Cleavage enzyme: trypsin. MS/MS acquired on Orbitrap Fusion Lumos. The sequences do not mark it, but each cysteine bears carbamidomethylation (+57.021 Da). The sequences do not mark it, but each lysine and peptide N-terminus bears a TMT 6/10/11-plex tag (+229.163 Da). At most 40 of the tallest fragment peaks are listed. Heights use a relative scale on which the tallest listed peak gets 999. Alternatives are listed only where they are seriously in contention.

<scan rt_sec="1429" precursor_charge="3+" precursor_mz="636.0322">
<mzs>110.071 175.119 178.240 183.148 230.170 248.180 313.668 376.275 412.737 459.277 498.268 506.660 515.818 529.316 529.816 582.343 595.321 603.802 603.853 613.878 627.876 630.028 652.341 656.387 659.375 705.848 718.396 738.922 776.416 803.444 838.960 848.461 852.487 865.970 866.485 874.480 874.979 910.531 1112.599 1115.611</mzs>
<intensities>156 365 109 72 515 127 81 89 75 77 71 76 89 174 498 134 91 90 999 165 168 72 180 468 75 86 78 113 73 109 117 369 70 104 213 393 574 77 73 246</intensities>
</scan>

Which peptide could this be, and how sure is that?
AESSPKPVGPPPER - almost certain

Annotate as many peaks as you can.
175.12 y1 | 498.27 y4 | 595.32 y5 | 652.34 y6 | 848.46 y8 | 738.92 y12++ | 803.44 y13++ | 529.82 b6++ | 627.88 b8++ | 656.39 b9++ | 866.49 b13++ | 630.03 prec-H2O+++ | 230.17 whole tag